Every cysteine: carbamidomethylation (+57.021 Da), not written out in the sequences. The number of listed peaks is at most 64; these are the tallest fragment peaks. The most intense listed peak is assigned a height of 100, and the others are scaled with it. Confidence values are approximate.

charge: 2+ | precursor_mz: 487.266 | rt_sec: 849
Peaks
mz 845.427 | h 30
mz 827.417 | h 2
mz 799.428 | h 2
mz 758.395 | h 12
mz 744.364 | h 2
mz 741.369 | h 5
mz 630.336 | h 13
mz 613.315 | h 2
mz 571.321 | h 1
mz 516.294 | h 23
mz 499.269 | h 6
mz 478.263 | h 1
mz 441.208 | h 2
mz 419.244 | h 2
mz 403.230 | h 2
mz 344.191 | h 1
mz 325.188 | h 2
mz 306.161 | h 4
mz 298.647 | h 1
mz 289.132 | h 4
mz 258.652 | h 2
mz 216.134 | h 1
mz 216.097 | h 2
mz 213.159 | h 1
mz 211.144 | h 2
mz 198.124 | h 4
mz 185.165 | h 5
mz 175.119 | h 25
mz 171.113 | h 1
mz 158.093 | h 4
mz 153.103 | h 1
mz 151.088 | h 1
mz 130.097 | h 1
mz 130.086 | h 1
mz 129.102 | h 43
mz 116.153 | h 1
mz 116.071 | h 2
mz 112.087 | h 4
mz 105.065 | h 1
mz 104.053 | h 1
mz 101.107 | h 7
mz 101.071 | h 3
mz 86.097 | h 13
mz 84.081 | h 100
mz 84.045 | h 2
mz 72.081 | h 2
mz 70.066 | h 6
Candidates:
  KSQNPLMR | 0.99
PTMs: none; Calculated monoisotopic mass: 972.5175 Da; Matched intensity: 81%; Backbone bonds with an ion: 7 of 7; Precursor neutral mass: 972.517 Da; Stretches of unproven order: none
Fragment ions:
70.066 imm(P)
84.045 imm(Q-NH3)
84.081 imm(K-NH3)
86.097 imm(L/I)
101.071 imm(Q)
101.107 a1
104.053 imm(M)
112.087 imm(R-NH3)
158.093 y1-NH3
175.119 y1
198.124 b2-H2O
211.144 internal PL
216.097 internal SQ
216.134 b2
258.652 y4++
289.132 y2-NH3
306.161 y2
325.188 internal NPL
344.191 b3
419.244 y3
441.208 b4-NH3
478.263 precursor-H2O++
499.269 y4-NH3
516.294 y4
613.315 y5-NH3
630.336 y5
741.369 y6-NH3
758.395 y6
799.428 b7
827.417 y7-H2O
845.427 y7

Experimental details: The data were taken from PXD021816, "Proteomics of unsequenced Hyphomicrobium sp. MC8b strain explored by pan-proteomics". Origin (species): Hyphomicrobium sp. MC8b. The peptides result from digestion with trypsin. The instrument was Q Exactive HF.